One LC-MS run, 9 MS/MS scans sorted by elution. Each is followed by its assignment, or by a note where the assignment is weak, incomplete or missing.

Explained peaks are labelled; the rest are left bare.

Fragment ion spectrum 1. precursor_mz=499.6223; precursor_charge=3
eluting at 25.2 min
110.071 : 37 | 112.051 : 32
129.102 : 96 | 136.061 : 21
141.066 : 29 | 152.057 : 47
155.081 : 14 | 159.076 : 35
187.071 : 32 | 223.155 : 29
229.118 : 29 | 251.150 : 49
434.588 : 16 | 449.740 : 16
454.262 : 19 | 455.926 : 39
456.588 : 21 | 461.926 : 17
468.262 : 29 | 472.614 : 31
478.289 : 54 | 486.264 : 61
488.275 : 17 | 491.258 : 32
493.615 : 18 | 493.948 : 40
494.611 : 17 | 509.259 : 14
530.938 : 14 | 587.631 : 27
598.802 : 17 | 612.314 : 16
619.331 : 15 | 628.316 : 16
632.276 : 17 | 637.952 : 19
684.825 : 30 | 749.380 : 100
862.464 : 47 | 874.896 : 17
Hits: no confident match
Precursor neutral mass: 1495.845 Da

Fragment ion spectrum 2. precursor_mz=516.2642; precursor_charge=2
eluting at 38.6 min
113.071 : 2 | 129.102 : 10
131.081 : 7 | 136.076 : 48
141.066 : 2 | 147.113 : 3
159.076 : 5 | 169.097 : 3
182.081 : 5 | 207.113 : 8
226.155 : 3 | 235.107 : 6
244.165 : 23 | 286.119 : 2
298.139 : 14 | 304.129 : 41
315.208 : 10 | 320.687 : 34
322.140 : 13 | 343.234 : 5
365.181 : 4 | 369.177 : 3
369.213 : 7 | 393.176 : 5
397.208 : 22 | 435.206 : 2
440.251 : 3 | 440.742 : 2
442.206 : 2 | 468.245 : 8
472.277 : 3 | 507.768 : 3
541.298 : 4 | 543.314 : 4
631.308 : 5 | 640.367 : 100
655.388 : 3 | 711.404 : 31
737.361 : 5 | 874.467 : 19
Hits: not identified
Precursor neutral mass: 1030.514 Da
Part of the spectrum fits: GTYAPAEVPK (2+), giving 147.113 is y1, 159.076 is b2, 244.165 is y2, 322.140 is b3, 343.234 is y3, 393.176 is b4, 472.277 is y4, 543.314 is y5, 640.367 is y6, 711.404 is y7, 874.467 is y8

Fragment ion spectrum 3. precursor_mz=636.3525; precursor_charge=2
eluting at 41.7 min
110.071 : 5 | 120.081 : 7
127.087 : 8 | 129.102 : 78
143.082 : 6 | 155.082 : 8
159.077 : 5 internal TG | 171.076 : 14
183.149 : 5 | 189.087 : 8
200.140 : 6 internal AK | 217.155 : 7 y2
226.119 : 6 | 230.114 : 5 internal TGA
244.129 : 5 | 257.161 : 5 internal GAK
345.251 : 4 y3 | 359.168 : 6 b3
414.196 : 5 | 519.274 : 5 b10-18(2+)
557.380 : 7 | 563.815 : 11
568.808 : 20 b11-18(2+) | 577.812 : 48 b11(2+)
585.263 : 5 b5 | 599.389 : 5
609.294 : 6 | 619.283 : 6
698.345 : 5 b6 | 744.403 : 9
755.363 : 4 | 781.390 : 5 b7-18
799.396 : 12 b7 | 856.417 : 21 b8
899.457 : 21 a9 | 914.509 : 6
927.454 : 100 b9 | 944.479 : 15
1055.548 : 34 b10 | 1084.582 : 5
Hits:
- SDRPELTGAKVV (0.99)
Modifications: none
Protein match: Electron transfer flavoprotein subunit alpha, mitochondrial (ETFA, P13804)
Protein positions: 207-218
Precursor neutral mass: 1270.690 Da

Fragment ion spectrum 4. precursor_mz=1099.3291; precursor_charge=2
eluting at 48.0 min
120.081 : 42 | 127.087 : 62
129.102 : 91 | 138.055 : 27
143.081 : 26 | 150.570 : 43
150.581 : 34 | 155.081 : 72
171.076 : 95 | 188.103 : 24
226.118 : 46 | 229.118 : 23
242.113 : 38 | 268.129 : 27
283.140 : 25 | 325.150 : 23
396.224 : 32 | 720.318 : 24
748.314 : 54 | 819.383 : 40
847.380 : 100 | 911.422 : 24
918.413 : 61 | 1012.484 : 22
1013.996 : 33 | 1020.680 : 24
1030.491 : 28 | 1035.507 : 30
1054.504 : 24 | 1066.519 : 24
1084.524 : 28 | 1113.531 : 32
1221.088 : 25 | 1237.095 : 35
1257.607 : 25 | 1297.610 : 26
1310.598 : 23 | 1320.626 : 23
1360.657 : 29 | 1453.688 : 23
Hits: no confident match
Precursor neutral mass: 2196.644 Da

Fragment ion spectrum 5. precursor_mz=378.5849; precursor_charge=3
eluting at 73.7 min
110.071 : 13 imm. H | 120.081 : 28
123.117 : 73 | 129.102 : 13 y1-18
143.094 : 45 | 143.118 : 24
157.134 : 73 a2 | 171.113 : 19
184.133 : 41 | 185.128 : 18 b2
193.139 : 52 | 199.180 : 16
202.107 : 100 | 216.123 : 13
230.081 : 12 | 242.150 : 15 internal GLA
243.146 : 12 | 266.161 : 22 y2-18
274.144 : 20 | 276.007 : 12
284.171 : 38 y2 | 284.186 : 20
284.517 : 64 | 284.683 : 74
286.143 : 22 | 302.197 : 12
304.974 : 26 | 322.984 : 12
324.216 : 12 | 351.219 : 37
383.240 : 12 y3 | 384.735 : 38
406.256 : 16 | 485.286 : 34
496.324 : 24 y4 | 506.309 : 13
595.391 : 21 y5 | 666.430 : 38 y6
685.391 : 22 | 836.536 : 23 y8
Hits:
- ALLGLAVLVHK (0.99)
Modifications: none
Protein match: Cadherin-related family member 5 (CDHR5, Q9HBB8)
Protein positions: 682-692
Precursor neutral mass: 1132.733 Da

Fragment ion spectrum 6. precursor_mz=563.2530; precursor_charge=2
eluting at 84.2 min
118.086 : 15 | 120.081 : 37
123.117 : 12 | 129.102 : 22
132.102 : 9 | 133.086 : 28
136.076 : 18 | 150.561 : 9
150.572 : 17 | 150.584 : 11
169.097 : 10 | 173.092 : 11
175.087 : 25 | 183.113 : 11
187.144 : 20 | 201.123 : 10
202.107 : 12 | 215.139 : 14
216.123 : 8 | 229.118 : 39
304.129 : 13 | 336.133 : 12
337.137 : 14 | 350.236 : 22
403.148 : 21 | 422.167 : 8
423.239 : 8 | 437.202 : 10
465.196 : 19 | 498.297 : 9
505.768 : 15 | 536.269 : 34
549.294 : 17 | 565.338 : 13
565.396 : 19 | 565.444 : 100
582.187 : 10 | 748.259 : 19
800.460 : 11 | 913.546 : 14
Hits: not identified
Precursor neutral mass: 1124.491 Da

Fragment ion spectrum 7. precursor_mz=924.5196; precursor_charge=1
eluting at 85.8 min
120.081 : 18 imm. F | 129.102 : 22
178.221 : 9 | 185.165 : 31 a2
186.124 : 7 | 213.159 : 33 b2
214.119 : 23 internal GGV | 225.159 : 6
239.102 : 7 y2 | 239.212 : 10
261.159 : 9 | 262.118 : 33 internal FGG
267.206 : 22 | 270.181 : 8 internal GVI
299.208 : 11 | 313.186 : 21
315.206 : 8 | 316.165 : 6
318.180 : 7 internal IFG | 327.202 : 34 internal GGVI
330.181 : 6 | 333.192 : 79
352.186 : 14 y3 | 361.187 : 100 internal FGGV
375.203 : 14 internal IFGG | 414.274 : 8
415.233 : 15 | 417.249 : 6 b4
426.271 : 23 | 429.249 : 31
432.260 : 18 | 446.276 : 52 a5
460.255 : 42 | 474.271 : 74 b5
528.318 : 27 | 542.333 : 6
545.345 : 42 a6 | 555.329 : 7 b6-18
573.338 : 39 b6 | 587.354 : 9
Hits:
- VIFGGVIGY (0.80)
- VFQVVLGY (0.10)
Precursor neutral mass: 923.512 Da

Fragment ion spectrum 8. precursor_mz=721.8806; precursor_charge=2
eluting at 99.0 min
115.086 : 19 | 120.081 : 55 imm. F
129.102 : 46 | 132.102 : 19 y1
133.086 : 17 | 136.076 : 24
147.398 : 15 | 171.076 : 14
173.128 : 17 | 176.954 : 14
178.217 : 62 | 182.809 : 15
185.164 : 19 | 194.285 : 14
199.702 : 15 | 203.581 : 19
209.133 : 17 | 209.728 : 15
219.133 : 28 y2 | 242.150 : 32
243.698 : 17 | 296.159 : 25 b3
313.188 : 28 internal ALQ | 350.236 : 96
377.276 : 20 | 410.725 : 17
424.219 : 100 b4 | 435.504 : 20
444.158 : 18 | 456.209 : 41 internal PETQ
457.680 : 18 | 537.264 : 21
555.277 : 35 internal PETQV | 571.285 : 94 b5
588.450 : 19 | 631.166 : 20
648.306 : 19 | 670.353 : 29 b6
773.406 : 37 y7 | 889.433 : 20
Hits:
- (pyro)-QALQFVPETQVSL (0.98)
Modifications: cyclisation to pyroglutamate on the N-terminus
Protein match: Cytochrome b-c1 complex subunit 1, mitochondrial (UQCRC1, P31930)
Protein positions: 40-52
Precursor neutral mass: 1441.747 Da

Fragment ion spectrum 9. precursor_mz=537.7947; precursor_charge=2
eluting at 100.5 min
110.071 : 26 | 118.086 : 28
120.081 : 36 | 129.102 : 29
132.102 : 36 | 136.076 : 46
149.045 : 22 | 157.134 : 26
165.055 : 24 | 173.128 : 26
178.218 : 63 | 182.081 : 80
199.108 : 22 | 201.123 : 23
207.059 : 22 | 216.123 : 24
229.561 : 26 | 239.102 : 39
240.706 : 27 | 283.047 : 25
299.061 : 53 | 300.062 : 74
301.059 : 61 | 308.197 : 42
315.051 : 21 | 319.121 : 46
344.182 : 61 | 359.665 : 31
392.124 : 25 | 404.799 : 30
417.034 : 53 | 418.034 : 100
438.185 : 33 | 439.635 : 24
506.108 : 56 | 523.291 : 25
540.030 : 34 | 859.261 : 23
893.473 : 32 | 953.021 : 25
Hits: no confident match
Precursor neutral mass: 1073.575 Da

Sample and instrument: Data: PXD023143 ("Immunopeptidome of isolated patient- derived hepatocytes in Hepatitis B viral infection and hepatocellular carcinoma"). The biological material was derived from Homo sapiens. Sample details: extract: HLA-I bound peptides (immunoprecipitation). Which protease was used? None; the peptides were measured undigested. For these measurements the instrument was Orbitrap Fusion Lumos and fragmentation was done by HCD.